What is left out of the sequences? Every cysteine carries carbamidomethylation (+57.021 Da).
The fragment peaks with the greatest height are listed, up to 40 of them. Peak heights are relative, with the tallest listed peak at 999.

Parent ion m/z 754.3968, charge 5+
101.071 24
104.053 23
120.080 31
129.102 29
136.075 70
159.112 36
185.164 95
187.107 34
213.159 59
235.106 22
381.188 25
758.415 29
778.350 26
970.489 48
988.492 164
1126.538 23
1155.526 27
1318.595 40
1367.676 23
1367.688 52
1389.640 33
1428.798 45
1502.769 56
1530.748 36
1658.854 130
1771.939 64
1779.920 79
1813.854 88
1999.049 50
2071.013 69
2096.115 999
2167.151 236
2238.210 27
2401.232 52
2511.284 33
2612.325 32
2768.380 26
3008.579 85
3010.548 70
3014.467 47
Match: IVSLFAEHNDLQYAAPGGLIGVGTKIDPTLCRADR
How sure: highly likely
Molecular formula: C166H267N47O51S
Calculated monoisotopic mass: 3766.9465 Da
Bonds covered: 11 of 34
Identified fragments:
ion	m/z
imm(Q)	101.071
imm(F)	120.080
imm(Y)	136.075
int VS-CO	159.112
a2	185.164
int VS	187.107
b2	213.159
int YA	235.106
y8-H2O	970.489
y8	988.492
b10	1126.538
b12	1367.688
y13	1502.769
b13	1530.748
y15	1658.854
y16	1771.939
y19	1999.049
y20	2096.115
y21	2167.151
y22	2238.210
y23	2401.232
y24-H2O	2511.284

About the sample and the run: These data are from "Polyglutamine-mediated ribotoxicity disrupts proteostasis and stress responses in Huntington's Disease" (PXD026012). The study's record names Homo sapiens and Mus musculus. Sample details: method: HCD, Orbitrap MS/MS peak list (MaxQuant). The sample was digested using trypsin. Multiply charged fragments may be listed at their singly charged m/z, since the data were charge-deconvoluted.